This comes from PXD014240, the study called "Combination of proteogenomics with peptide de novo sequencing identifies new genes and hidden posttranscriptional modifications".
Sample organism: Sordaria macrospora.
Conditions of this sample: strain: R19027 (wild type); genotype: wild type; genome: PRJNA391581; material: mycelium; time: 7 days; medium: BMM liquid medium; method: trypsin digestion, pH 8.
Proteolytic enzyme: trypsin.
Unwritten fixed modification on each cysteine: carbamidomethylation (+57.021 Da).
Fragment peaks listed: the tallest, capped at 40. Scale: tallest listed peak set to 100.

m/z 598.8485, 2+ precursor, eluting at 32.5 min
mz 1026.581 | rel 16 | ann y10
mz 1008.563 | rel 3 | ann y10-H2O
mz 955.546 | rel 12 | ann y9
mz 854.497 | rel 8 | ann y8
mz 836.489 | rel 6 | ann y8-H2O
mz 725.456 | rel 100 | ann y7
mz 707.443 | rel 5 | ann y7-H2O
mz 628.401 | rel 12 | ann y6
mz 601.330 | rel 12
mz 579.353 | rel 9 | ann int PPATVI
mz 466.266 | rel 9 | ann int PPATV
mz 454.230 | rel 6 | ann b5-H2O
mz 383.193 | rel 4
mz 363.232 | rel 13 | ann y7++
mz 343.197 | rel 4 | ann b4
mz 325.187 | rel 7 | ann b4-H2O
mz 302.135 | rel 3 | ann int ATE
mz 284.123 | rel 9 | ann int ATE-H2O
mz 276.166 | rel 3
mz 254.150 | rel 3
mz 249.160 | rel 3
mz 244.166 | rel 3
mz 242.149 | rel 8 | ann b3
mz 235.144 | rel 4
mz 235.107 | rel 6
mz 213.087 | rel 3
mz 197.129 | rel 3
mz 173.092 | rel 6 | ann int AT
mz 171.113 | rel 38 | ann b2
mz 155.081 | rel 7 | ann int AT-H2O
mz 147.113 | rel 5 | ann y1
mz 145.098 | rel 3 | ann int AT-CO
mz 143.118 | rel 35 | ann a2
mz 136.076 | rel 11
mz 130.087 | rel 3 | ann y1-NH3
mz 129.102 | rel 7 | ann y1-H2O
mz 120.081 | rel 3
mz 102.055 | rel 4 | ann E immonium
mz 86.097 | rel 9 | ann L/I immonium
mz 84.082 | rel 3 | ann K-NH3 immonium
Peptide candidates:
1. AVATEPPATVIK: very high, 99%
PTMs: none
Calculated monoisotopic mass: 1195.6812 Da
Precursor mass error: +1.0 ppm
Explained intensity: 86%
Cleavages seen: 6 of 11
Protein: Transcription elongation factor (SMACR_05797, A0A8S8ZIT1)
Residues: 16-27
Observed mass: 1195.682 Da